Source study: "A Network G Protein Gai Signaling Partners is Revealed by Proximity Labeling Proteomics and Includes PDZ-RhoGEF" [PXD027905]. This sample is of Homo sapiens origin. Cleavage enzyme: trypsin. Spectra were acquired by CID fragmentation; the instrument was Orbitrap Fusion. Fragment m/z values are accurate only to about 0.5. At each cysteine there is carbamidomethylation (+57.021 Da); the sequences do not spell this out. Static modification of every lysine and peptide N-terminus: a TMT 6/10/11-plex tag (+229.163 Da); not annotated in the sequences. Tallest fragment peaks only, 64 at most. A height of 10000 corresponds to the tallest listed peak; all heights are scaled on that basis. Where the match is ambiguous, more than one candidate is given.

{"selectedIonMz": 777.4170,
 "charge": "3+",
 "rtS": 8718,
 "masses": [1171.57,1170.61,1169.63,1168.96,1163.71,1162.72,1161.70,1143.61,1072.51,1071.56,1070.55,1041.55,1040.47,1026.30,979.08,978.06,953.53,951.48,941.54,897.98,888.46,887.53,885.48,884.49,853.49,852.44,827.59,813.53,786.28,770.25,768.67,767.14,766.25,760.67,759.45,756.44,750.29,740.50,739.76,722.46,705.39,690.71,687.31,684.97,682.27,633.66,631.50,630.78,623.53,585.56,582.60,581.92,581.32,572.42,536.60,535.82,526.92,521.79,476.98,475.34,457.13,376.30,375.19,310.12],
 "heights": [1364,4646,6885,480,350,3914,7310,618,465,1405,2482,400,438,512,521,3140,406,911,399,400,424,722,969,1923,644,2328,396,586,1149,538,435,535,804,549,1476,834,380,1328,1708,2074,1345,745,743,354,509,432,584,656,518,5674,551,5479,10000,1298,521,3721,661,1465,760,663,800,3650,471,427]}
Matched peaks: y1 376.30 | y2 475.34 | y4 705.39 | y5 852.44 | y6 951.48 | y8 1161.70 | y8++ 581.32 | y9++ 630.78 | b5 827.59 | b6 884.49 | b7 1070.55 | b7++ 535.82 | b8 1169.63 | b8++ 585.56 | b11++ 739.76 | b12++ 813.53 | b15++ 978.06 | y4-H2O 687.31 | y8-H2O 1143.61 | y3-H2O or y8-H2O++ 572.42 | y5 isotope 853.49 | b6 isotope 885.48 | b7 isotope 1071.56 | y8 isotope 1162.72 | b8 isotope 1170.61
Candidate: MYVFGGWVPLVM(ox)DDVK
ID confidence: high
Modifications: oxidation on M12
Molecular formula: C104[13C]8H170N20[15N]2O27S2
Explained intensity: 68%
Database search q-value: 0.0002
From protein: Host cell factor 1 (HCFC1, P51610)
Location: 267-282